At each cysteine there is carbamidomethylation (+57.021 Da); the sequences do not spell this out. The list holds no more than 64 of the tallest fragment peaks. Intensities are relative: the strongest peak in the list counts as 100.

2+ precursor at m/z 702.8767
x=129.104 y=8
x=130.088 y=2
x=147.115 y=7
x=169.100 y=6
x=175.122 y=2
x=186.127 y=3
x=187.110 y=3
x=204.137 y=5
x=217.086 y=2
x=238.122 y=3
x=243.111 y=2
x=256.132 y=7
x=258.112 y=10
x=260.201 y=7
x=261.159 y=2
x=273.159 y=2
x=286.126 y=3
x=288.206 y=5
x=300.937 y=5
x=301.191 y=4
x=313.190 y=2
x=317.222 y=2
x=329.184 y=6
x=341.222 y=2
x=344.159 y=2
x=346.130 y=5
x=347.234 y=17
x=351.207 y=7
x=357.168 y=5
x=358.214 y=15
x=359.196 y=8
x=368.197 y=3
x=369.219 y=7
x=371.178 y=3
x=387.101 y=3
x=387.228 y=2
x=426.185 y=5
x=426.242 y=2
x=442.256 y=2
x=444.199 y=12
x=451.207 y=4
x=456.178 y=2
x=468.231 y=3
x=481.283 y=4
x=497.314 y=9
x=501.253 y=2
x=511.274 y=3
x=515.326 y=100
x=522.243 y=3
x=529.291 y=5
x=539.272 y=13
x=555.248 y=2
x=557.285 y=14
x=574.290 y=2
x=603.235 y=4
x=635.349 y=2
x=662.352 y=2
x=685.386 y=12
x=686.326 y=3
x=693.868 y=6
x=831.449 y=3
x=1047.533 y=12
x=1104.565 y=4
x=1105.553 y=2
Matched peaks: [(129.104, "y1-H2O"), (130.088, "y1-NH3"), (147.115, "y1"), (186.127, "y2-H2O"), (187.110, "y2-NH3"), (204.137, "y2"), (301.191, "y3"), (358.214, "y4"), (574.290, "y6"), (693.868, "precursor-H2O^2+"), (831.449, "b8"), (1047.533, "b10"), (1104.565, "b11")]
Possible identities: {"RAQTGFAVTDGPGK": "probable"}
Mods: none; Monoisotopic mass: 1403.7157 Da; Cleavages seen: 5 of 13; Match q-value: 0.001; Taxon: Carnobacterium maltaromaticum; Order not shown by the fragments: R1-V8, T9-D10

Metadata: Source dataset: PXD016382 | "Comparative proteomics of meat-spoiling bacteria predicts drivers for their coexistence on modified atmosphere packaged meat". Sample details: material: bacterial cells; medium: meat simulation medium; time: exponential growth phase. Digestion of the proteins employed trypsin. Recorded with HCD fragmentation (instrument: Q Exactive HF-X).